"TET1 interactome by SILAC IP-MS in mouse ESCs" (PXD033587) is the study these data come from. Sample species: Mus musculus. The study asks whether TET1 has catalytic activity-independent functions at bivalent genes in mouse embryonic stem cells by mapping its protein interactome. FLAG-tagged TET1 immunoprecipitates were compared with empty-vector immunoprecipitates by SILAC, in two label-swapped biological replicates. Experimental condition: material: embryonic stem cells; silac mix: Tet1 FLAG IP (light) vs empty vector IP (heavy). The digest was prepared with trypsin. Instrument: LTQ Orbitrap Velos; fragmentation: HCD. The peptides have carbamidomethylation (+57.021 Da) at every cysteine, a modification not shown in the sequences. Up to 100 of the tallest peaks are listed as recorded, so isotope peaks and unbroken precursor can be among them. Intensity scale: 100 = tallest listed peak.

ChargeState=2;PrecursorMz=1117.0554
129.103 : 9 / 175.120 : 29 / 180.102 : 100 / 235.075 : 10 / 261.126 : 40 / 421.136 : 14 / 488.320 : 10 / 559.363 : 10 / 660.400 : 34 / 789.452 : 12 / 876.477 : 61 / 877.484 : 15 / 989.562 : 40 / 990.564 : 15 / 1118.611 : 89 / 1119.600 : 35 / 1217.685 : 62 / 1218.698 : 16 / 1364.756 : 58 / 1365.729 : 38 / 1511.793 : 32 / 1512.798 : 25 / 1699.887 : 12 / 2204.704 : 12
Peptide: IM(+15.99)SGESTFFVELSETASILR
Certainty: near certain
Elemental formula: C98H157N23O34S; Intensity explained: 64%; Bonds covered: 12 of 19; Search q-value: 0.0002; From protein: DNA mismatch repair protein Msh6 (Msh6, P54276); Position in protein: 1181-1200; Protein's organism: Mus musculus; Order not fixed by the main ion series: I1-M2, S3-E5, S6-T7, V10-E11, S17-L19
What each peak is:
- y1, 175.120
- int. M(+15.99)S, 235.075
- b2, 261.126
- int. M(+15.99)SGE, 421.136
- y4, 488.320
- y5, 559.363
- y6, 660.400
- y7, 789.452
- y8, 876.477
- y8 13C, 877.484
- y9, 989.562
- y9 13C, 990.564
- y11, 1217.685
- y11 13C, 1218.698
- y12, 1364.756
- y13, 1511.793
- y13 13C, 1512.798
- y15, 1699.887